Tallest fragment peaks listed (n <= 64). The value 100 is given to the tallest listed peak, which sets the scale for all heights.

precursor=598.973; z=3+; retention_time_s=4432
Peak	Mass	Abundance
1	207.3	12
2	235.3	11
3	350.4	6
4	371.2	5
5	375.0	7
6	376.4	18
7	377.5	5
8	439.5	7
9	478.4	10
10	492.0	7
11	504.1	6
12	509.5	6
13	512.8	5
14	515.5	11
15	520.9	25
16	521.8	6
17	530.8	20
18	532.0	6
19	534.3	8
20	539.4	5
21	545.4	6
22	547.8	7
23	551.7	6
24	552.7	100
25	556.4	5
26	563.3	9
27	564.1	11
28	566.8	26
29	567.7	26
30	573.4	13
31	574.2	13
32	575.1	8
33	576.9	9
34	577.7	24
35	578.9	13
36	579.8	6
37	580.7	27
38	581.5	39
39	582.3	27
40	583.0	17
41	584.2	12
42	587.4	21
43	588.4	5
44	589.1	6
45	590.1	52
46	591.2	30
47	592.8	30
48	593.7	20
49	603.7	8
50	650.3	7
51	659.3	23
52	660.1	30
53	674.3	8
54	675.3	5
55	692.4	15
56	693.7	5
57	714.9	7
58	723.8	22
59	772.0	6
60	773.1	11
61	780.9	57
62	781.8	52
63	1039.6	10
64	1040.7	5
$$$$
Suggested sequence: SFDQLTPEESK(tmt)ER
Reliability: 99%
Monoisotopic mass: 1793.8998 Da; Protein: Calumenin (Calu, O35887); Observed mass: 1793.897 Da; Order not shown by the fragments: S1-F2, L5-T6, P7-E8, E9-S10, K11-R13
Labelled peaks:
ion	m/z
y7^2	552.7
y11^2	780.9
b10^2	567.7
y9^2	659.3
y10^2	723.8
b6	692.4
b5-18	573.4
b2	235.3
b4	478.4
a5	563.3
b6-18	674.3
y5^2	439.5

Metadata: organism=Mus musculus. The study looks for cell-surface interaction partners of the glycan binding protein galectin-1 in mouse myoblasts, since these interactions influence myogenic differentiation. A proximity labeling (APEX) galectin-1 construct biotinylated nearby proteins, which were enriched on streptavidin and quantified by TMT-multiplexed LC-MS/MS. Sample details: strain: C2C12; material: myoblast cells; treatment: APEX-galectin-1 proximity labeling; extract: streptavidin enrichment of biotinylated proteins. Digested with trypsin. Data were collected with CID fragmentation on Orbitrap Fusion. Fragment m/z values are accurate only to about 0.5.